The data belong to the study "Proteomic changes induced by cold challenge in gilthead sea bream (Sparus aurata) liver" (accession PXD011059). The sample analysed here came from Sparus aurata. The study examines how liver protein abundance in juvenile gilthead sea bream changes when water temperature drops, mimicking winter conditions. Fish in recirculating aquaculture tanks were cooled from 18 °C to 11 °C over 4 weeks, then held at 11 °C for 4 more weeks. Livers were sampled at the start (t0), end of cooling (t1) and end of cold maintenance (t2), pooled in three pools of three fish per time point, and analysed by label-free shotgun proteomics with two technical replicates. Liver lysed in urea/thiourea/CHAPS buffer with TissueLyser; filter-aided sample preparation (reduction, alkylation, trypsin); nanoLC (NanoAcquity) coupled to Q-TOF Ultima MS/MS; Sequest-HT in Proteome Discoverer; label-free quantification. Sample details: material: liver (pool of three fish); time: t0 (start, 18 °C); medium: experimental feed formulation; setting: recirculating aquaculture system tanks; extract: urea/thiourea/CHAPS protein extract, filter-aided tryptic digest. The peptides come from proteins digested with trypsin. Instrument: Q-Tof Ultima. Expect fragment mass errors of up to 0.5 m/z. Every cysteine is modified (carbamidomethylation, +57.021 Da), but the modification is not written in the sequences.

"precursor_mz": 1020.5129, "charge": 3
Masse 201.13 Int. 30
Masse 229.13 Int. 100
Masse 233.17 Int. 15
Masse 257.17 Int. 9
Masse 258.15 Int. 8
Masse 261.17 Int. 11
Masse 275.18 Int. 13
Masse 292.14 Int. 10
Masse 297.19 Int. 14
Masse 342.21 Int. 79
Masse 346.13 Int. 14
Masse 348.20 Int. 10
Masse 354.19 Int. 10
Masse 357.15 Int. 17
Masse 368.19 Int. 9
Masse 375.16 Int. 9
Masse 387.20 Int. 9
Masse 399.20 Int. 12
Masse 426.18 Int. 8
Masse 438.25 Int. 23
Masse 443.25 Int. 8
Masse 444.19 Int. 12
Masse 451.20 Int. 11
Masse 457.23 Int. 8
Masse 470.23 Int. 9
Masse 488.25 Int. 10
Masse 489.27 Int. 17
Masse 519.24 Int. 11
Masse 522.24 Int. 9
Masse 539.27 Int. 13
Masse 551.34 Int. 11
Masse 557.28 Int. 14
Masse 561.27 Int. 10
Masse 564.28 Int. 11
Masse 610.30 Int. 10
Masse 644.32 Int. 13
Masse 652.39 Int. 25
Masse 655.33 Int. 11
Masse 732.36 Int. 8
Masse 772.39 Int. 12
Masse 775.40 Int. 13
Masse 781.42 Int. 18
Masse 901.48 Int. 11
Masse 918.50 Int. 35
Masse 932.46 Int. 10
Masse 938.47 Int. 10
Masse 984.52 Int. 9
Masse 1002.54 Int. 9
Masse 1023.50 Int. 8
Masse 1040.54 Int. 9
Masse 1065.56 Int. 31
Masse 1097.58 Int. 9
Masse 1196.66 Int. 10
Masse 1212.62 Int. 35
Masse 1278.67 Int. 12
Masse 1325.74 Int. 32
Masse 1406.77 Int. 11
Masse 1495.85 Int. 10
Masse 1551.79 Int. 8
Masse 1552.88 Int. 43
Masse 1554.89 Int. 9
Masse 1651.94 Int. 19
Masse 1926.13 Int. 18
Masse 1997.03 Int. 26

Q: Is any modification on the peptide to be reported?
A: No modifications to list.

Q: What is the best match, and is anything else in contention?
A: DILFSTDASIANCVGGIIFFHETLYQK (99%)

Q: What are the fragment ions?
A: [(229.13, "b2"), (342.21, "b3"), (1552.88, "y13"), (918.50, "y7"), (1212.62, "y9"), (1325.74, "y10"), (1065.56, "y8"), (201.13, "a2"), (1997.03, "y17"), (652.39, "y5"), (438.25, "y3"), (1651.94, "y14"), (781.42, "y6"), (489.27, "b4"), (275.18, "y2"), (901.48, "y7-17"), (551.34, "y4"), (932.46, "b9-18"), (1495.85, "y12"), (257.17, "y2-18")]